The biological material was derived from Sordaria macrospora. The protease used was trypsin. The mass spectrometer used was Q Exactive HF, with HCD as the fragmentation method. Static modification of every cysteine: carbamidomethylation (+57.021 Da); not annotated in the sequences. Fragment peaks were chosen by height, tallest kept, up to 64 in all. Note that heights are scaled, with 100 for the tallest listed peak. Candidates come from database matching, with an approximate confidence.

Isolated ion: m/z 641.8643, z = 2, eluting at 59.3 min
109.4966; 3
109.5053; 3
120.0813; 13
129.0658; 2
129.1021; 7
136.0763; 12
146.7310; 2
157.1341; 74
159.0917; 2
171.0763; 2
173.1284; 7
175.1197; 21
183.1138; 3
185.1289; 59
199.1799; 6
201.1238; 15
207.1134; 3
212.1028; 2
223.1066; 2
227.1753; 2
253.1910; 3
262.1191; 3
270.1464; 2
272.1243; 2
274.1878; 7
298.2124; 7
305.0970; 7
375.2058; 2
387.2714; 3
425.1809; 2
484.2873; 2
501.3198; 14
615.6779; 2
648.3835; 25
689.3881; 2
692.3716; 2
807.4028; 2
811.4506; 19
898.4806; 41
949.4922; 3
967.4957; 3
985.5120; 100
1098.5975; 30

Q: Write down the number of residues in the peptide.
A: Number of residues: 11.

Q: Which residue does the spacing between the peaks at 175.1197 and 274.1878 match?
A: They sit 99.0681 apart, and that matches valine (V) (residue mass 99.0684).

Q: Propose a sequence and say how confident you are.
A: ALISSYFNIVR
Estimated confidence: confident

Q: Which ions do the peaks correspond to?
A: immonium F 120.0813, immonium Y 136.0763, a2 157.1341, internal IS-CO 173.1284, y1 175.1197, internal IS-H2O 183.1138, b2 185.1289, internal LI-CO 199.1799, internal IS 201.1238, internal LI 227.1753, internal FN 262.1191, y2 274.1878, b3 298.2124, internal FNI 375.2058, y3 387.2714, internal YFN 425.1809, y4-NH3 484.2873, y4 501.3198, y5 648.3835, y6 811.4506, y7 898.4806, y8-H2O 967.4957, y8 985.5120, y9 1098.5975

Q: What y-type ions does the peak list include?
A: y1, y2, y3, y4, y5, y6, y7, y8 and y9.

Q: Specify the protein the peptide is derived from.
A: dynamin GTPase (SMACR_08468, A0A8S8ZH50), residues 720 to 730.

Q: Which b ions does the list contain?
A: b2 and b3.

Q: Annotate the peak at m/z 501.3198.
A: mz=501.3198; ion=y4; description=the last 4 residues (NIVR), charge 1+